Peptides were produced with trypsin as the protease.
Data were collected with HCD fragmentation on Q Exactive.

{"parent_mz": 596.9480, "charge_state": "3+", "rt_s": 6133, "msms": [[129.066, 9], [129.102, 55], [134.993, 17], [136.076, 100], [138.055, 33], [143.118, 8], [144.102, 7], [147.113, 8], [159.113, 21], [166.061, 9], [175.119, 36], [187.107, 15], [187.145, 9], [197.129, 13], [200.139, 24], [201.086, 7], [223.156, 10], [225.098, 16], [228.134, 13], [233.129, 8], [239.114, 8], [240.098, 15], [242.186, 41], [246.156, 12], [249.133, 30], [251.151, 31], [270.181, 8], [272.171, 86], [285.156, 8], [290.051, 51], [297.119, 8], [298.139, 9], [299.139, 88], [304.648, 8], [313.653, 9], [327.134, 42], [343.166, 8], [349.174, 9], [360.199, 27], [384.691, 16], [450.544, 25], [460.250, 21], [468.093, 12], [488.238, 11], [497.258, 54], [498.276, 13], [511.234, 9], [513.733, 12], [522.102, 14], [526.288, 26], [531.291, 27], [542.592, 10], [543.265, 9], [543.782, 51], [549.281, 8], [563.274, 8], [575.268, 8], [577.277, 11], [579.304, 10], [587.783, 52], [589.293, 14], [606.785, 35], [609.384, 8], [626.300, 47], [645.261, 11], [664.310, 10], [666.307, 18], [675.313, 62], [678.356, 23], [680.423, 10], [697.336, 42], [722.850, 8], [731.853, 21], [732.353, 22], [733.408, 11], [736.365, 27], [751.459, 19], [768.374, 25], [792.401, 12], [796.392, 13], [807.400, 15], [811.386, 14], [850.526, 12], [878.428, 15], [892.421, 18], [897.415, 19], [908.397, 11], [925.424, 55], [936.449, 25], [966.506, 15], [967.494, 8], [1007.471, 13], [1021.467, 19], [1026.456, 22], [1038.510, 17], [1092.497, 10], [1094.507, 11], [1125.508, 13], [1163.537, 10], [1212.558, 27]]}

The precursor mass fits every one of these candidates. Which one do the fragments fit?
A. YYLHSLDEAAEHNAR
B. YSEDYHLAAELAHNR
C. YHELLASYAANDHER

A fits best. For the b and y ions, the match counts are 24 for A, 4 for B and 2 for C.

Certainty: 0.99
Explained peaks:
- imm(Y), 136.08
- a2, 299.14
- y12^2+, 675.31
- y4, 497.26
- y5, 626.30
- y6, 697.34
- b2, 327.13
- y1, 175.12
- y11^2+, 606.79
- internal LH, 251.15
- y4^2+, 249.13
- y3, 360.20
- y11, 1212.56
- y7, 768.37
- y12^3+, 450.54
- y13^2+ isotope, 732.35
- y13^2+, 731.85
- b8, 1021.47
- y8, 897.42
- b7, 892.42
- y12-H2O^2+, 666.31
- y7^2+, 384.69
- internal HS, 225.10
- y2, 246.16
- b4, 577.28
- y13^3+, 488.24
- b9, 1092.50
- internal LH-CO, 223.16
- y14^3+, 542.59
- b5, 664.31
- b10, 1163.54
- y6^2+, 349.17
- y5^2+, 313.65
- b8^2+, 511.23
- y13-H2O^2+, 722.85
- y5-H2O^2+, 304.65
- a4, 549.28
- internal EA, 201.09